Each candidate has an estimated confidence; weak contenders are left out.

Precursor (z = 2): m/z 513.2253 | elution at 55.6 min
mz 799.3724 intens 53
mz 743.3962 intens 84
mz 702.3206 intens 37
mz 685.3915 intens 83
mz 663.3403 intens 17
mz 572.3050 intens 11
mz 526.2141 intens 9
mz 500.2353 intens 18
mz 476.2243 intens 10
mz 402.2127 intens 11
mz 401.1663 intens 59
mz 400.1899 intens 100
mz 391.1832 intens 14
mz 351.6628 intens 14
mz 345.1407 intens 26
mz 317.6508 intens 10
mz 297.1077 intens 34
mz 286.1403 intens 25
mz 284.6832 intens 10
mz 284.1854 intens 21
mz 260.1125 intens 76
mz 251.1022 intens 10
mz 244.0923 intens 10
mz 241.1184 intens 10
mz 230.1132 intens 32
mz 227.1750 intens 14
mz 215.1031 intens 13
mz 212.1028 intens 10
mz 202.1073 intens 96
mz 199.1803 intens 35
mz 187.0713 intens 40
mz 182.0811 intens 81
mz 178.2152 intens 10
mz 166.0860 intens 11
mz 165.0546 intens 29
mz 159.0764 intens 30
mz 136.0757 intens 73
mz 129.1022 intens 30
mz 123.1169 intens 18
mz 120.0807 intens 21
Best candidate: DAVDVTQDY
Conf.: very high, 99%
Modified residues: none
Chemical formula: C43H64N10O19
Theoretical neutral mass: 1024.4349 Da
Precursor error: +1.1 ppm
Share of listed intensity explained: 30%
Protein: Peroxisomal targeting signal 1 receptor (PEX5, P50542)
Species: Homo sapiens
Observed mass: 1024.436 Da
Stretches of unproven order: D1-A2, T6-Q7
Peak assignments: {"Y immonium": 136.0757, "a2": 159.0764, "y1": 182.0811, "b2": 187.0713, "b3": 286.1403, "y2": 297.1077, "int. TQD": 345.1407, "b4": 401.1663, "b5": 500.2353, "y4": 526.2141}

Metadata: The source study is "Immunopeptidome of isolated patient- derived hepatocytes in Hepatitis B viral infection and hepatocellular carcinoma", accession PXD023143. Sample organism: Homo sapiens. Sample details: extract: HLA-I bound peptides (immunoprecipitation). There was no protease digestion in this experiment. Measured on Orbitrap Fusion Lumos (HCD).